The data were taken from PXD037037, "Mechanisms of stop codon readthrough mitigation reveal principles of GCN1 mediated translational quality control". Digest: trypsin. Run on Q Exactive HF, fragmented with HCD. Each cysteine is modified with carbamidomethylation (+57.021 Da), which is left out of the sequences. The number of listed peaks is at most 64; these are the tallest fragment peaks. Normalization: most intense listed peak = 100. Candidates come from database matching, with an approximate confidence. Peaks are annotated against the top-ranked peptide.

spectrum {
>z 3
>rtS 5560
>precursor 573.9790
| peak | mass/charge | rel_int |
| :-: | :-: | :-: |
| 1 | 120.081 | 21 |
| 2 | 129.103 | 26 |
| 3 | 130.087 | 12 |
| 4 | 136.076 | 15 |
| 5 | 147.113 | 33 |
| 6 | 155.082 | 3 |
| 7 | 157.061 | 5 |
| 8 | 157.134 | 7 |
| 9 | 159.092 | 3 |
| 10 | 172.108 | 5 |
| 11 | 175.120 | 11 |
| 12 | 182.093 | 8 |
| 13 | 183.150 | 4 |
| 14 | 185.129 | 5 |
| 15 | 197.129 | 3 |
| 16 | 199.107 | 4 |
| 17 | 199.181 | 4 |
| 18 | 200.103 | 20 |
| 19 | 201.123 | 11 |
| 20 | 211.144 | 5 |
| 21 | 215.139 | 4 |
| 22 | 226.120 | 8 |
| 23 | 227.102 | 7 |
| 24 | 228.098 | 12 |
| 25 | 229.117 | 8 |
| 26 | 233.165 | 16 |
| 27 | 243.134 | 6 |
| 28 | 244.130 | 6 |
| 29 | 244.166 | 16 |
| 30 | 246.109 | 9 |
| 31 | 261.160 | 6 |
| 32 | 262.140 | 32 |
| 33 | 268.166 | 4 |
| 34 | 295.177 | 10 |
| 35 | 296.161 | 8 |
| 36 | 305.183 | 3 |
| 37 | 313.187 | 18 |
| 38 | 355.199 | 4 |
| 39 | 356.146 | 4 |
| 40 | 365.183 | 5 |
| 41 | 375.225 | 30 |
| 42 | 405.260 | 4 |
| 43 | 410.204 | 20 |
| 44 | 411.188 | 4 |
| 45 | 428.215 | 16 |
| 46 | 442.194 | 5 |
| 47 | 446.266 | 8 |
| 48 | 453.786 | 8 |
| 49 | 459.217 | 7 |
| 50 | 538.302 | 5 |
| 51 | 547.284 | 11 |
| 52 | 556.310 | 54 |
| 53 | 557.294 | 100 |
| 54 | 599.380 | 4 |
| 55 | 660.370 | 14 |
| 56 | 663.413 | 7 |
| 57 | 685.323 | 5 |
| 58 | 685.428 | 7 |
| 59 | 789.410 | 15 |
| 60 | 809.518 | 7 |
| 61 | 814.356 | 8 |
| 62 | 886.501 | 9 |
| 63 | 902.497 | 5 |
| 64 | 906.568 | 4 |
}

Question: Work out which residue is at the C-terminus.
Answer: Lysine (K).

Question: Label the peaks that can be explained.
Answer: 147.113 is y1 +K; 244.166 is y2 +P; 599.380 is y5 +ILE; 809.518 is y7 +PL; 405.260 is y7^2+; 906.568 is y8 +P; 453.786 is y8^2+; 459.217 is b4; 685.323 is b6 +PE; 814.356 is b7 +E; 129.103 is y1-18; 130.087 is y1-17; 355.199 is y3-18; 199.107 is b2-17; 442.194 is b4-17

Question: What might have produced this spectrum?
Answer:
* KSENPEEPPLILEPK (high)

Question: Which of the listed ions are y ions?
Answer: y1, y2, y5, y7 and y8.

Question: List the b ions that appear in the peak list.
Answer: b4, b6 and b7.

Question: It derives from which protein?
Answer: Ribosomal RNA-processing protein 8 (rrp-8, O44410, Caenorhabditis elegans), residues 67 to 81.